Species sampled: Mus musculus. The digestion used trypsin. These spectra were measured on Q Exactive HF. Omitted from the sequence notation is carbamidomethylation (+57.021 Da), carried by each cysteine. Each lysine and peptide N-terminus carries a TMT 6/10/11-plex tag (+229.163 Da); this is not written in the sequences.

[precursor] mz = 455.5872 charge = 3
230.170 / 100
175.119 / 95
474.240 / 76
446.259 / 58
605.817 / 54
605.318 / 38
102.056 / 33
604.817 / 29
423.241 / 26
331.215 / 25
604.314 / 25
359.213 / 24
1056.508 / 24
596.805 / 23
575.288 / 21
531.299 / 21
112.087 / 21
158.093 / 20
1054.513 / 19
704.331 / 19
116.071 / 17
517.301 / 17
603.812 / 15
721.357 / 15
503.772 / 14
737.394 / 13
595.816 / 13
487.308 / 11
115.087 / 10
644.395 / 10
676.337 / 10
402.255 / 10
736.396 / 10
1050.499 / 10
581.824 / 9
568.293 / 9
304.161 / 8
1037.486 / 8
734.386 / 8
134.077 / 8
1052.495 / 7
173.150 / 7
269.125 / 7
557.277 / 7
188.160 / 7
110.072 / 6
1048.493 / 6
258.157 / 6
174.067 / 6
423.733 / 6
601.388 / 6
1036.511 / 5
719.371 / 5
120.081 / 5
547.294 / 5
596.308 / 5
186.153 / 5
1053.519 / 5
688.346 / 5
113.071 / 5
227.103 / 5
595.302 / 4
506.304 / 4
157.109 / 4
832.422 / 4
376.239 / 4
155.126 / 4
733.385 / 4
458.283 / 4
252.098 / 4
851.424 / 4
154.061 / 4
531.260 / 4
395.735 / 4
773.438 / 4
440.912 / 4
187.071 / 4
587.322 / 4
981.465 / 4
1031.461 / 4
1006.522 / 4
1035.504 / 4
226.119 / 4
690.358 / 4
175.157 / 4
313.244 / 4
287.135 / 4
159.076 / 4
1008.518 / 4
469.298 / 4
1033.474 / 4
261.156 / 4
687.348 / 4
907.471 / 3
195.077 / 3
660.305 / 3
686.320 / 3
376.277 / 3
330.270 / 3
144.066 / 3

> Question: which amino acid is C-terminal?
R (arginine).

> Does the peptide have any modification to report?
Nope.

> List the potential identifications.
EDTEKER
Confidence in the match: very strong, 99%

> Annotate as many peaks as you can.
102.056  Imm-E
112.087  Imm-R-17
157.109  y1-18
158.093  y1-17
175.119  y1
230.170  whole tag
287.135  y2-17
304.161  y2
331.215  y3^2
359.213  b1
395.735  y4^2
446.259  y5^2
474.240  b2
503.772  y6^2
531.299  b5^2
547.294  a3
557.277  b3-18
575.288  b3
595.816  b6^2
644.395  y3-17
676.337  a4
686.320  b4-18
704.331  b4
773.438  y4-17

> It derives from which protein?
Troponin I, slow skeletal muscle (Tnni1, Q9WUZ5), residues 148 to 154 (not unique: other genes encoding it, 1).

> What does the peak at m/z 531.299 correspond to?
Peak at m/z 531.299, assigned b5^2: the first 5 residues (EDTEK), charge 2+.

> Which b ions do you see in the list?
b1, b2, b3, b4, b5 and b6.